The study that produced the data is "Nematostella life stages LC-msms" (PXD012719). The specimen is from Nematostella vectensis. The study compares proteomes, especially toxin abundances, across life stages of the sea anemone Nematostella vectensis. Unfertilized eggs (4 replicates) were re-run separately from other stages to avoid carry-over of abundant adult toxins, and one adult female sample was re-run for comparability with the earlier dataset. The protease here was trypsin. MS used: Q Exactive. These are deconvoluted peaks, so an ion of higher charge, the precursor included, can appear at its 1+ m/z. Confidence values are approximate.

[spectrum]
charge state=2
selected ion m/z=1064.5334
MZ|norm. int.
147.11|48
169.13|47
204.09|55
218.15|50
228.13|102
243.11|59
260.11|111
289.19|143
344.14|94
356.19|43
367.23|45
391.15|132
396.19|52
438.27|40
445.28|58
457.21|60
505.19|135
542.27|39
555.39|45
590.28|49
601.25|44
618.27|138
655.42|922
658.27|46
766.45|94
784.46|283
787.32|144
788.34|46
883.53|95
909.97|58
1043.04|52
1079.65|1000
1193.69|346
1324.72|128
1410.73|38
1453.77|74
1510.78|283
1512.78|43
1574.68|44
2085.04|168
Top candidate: MMQNLGEMNPVVEPLGVAAK (confident, 99%)
Modified residues: none | Precursor error: -0.2 ppm | Explained intensity: 85% | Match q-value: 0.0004 | Precursor neutral mass: 2127.052 Da | Stretches of unproven order: M1-Q3, P10-V11, P14-L15, G16-V17
Peak labels: 147.11 y1 | 218.15 y2 | 228.13 int NL | 243.11 int QN | 260.11 int MQ | 289.19 y3 | 356.19 int QNL | 367.23 int PLGV | 391.15 b3 | 438.27 int PLGVA | 445.28 y5 | 505.19 b4 | 590.28 a5 | 601.25 b5-NH3 | 618.27 b5 | 655.42 y7 | 658.27 b6-NH3 | 766.45 y8-H2O | 784.46 y8 | 787.32 b7-NH3 | 883.53 y9 | 1079.65 y11 | 1193.69 y12 | 1324.72 y13 | 1453.77 y14 | 1510.78 y15